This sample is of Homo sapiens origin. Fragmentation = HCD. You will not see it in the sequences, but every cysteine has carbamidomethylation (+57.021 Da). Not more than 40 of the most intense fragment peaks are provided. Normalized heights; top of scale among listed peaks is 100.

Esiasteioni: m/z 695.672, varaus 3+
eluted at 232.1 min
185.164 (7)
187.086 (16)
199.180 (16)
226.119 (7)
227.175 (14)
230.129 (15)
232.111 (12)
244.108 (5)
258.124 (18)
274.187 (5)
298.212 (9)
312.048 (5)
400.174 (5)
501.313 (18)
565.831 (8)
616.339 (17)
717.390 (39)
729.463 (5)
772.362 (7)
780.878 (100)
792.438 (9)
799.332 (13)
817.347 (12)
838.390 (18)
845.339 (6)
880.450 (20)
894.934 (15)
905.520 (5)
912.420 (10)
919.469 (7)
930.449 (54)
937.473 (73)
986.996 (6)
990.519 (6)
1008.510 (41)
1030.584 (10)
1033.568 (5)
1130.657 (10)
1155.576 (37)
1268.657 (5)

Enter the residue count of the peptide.
Residue count: 19.

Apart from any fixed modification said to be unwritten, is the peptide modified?
No modification to report.

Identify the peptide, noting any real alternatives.
AWSADGQTLFAGYTDNLVR
Assignment confidence: almost certain, 99%

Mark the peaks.
y2 = 274.187 | y4 = 501.313 | y5 = 616.339 | y6 = 717.390 | y7 = 880.450 | y8 = 937.473 | y9 = 1008.510 | y10 = 1155.576 | y11 = 1268.657 | b2 = 258.124 | b8 = 817.347 | y8-H2O = 919.469 | b8-H2O = 799.332 | b9-H2O = 912.420 | a2 = 230.129

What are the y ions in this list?
y2, y4, y5, y6, y7, y8, y9, y10 and y11.

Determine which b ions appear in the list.
b2 and b8.